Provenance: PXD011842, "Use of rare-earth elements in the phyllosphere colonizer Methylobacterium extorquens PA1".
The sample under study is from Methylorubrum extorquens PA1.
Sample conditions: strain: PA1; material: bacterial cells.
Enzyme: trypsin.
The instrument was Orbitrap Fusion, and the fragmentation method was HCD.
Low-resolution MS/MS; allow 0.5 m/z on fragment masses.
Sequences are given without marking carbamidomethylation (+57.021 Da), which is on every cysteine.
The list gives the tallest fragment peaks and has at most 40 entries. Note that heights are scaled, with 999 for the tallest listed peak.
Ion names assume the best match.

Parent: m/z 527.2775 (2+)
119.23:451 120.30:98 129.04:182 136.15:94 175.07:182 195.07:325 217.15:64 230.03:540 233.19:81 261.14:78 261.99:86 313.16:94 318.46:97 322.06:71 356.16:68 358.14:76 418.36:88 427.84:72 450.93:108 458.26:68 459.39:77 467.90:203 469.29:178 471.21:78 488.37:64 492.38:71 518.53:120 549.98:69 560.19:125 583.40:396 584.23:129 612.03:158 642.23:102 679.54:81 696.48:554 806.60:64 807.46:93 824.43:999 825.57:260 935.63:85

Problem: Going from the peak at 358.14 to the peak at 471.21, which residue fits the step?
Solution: The difference is 113.07, which corresponds to leucine or isoleucine (L/I), residue mass 113.08.

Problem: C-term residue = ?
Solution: Residue: arginine (R).

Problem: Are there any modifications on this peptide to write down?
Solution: No modifications to list.

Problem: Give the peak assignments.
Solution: y1 +R = 175.07, y2 +F = 322.06, y3 +F = 469.29, y4 +N = 583.40, y5 +L = 696.48, y6 +Q = 824.43, b2 +TQ = 230.03, b3 +Q = 358.14, b4 +L = 471.21, y6-17 = 807.46, prec-18^2 = 518.53, y4 iso1 = 584.23, y6 iso1 = 825.57

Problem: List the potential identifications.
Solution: TQQLNFFR
Conf.: confident

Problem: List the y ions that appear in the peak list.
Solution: y1, y2, y3, y4, y5 and y6.

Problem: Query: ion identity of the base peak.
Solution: m/z 824.43 corresponds to y6, i.e. the last 6 residues (QLNFFR), charge 1+.

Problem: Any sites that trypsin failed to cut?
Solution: It has none.

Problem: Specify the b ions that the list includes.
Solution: b2, b3 and b4.